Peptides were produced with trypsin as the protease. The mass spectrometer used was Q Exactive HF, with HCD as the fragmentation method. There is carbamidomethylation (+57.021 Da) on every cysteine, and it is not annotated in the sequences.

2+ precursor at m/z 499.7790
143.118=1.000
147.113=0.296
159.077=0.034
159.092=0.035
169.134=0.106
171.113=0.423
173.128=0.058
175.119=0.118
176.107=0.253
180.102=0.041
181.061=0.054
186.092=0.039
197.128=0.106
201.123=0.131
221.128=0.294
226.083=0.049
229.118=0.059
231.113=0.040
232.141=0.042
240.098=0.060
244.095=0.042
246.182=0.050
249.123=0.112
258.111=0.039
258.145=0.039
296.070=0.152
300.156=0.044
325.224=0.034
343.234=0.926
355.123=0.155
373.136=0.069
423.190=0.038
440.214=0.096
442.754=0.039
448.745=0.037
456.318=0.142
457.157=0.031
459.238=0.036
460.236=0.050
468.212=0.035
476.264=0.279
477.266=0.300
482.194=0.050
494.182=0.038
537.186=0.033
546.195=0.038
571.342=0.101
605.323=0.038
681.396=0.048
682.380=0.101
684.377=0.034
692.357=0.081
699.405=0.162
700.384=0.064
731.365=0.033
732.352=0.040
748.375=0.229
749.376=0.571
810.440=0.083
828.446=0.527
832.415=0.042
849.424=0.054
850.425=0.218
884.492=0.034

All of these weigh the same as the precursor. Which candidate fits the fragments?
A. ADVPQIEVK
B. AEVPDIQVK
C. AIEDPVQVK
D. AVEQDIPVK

Best fit: D
b and y ions matched: 2 for A, 4 for B, 2 for C and 9 for D.

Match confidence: near certain
Peak annotations: 147.11 (y1), 246.18 (y2), 343.23 (y3), 456.32 (y4), 571.34 (y5), 699.41 (y6), 828.45 (y7), 171.11 (b2), 300.16 (b3), 325.22 (y3-H2O), 681.40 (y6-H2O), 682.38 (y6-NH3), 810.44 (y7-H2O), 143.12 (a2), 169.13 (internal PV-CO), 197.13 (internal PV), 201.12 (internal VE-CO), 229.12 (internal VE), 244.10 (internal QD), 355.12 (internal EQD-H2O), 373.14 (internal EQD)